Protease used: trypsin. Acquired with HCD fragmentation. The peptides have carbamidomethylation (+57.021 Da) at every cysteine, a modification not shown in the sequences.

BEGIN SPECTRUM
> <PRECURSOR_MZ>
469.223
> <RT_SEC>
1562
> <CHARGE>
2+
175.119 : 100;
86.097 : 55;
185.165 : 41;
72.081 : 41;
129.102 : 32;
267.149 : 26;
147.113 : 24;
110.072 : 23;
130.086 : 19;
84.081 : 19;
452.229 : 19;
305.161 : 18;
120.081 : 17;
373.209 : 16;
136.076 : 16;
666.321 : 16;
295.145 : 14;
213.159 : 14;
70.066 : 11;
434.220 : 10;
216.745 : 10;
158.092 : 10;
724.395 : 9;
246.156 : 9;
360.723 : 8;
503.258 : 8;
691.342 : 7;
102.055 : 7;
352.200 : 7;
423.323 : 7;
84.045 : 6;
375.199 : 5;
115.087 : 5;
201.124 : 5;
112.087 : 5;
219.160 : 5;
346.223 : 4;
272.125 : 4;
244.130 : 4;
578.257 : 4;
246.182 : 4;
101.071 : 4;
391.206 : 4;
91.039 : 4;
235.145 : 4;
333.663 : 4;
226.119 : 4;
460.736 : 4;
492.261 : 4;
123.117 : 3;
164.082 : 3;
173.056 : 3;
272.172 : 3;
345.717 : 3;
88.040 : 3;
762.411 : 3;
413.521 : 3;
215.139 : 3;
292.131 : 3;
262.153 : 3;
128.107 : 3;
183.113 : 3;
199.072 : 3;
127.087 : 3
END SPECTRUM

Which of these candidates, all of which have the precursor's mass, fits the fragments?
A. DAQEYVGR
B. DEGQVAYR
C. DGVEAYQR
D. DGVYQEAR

Option D.

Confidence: 0.99
Fragment assignments:
- y1, 175.119
- y2, 246.156
- y3, 375.199
- y4, 503.258
- y5, 666.321
- y5(2+), 333.663
- b2, 173.056
- b3, 272.125
- y1-17, 158.092
- a1, 88.040
- a3, 244.130
- immonium V, 72.081
- immonium E-18, 84.045
- immonium Q, 101.071
- immonium E, 102.055
- immonium R-17, 112.087
- immonium Y, 136.076